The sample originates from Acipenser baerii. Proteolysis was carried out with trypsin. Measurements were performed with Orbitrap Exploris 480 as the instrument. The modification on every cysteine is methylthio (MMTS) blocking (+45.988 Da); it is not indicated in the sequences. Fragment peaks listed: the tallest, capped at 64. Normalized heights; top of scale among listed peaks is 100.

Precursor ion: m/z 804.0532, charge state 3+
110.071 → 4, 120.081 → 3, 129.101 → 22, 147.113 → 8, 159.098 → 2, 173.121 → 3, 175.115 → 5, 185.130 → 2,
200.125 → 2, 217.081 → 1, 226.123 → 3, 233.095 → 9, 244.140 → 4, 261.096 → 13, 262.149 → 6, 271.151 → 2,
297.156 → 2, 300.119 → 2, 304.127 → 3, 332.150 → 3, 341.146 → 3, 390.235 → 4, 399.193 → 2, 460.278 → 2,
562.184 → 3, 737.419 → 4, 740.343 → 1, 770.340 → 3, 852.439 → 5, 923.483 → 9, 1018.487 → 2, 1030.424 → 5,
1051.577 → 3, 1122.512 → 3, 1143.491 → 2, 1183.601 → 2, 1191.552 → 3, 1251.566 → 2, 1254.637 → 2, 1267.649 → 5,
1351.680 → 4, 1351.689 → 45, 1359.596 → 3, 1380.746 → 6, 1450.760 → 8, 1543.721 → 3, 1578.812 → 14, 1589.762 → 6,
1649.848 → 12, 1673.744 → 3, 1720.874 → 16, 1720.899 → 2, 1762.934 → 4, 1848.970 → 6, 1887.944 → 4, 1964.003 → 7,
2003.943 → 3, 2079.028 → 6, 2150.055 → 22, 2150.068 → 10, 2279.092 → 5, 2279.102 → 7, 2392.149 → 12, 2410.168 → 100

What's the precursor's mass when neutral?
It comes to 2409.138 Da, via (m/z − 1.00728) × 3.

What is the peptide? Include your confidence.
MEADDKPQDLSEKADSFIKDK - 0.99

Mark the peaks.
120.081 imm. F, 129.101 y1-H2O, 147.113 y1, 233.095 a2, 304.127 a3, 341.146 PQD internal, 390.235 y3, 562.184 b5, 737.419 y6, 852.439 y7, 923.483 y8, 1030.424 b9, 1051.577 y9, 1143.491 b10, 1267.649 y11, 1359.596 b12, 1380.746 y12, 1673.744 b15, 1720.874 y15, 1848.970 y16, 1964.003 y17, 2079.028 y18, 2150.055 y19, 2279.102 y20